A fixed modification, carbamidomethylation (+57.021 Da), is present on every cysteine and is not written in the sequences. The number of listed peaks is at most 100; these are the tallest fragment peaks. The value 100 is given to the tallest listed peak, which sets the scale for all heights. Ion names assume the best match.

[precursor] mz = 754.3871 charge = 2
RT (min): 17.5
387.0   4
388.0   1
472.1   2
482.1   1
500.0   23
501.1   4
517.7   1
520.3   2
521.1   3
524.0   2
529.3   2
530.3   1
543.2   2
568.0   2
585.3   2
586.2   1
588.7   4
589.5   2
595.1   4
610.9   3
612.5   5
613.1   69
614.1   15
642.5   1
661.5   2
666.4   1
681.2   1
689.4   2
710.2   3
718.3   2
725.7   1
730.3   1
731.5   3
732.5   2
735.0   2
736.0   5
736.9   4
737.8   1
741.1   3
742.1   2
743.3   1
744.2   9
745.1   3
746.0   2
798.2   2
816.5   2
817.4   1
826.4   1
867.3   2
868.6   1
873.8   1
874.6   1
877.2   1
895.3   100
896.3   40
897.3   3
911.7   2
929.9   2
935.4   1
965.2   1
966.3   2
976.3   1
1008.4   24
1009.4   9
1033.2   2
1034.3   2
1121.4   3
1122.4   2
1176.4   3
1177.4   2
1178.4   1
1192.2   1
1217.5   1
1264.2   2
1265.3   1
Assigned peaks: 741.1 [y7] | 798.2 [y8 +G] | 895.3 [y9 +P] | 1008.4 [y10 +I] | 1121.4 [y11 +I] | 387.0 [b4] | 500.0 [b5 +I] | 613.1 [b6 +I] | 710.2 [b7 +P] | 1177.4 [b12] | 595.1 [b6-H2O] | 585.3 [a6] | 1034.3 [a11] | 388.0 [b4 isotope] | 501.1 [b5 isotope] | 614.1 [b6 isotope] | 742.1 [y7 isotope] | 896.3 [y9 isotope] | 1009.4 [y10 isotope] | 1122.4 [y11 isotope] | 1178.4 [b12 isotope]
Best match: DAEAIIPGPTPDSPK
P(correct): 0.99
Modifications: none | Share of listed intensity explained: 74% | Cleavages seen: 6 of 14 | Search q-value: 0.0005 | Neutral mass: 1506.760 Da

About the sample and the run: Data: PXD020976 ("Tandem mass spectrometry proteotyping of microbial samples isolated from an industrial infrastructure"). Digested with trypsin. Instrument used: LTQ Orbitrap. The fragment scans are low resolution (about ±0.5 m/z).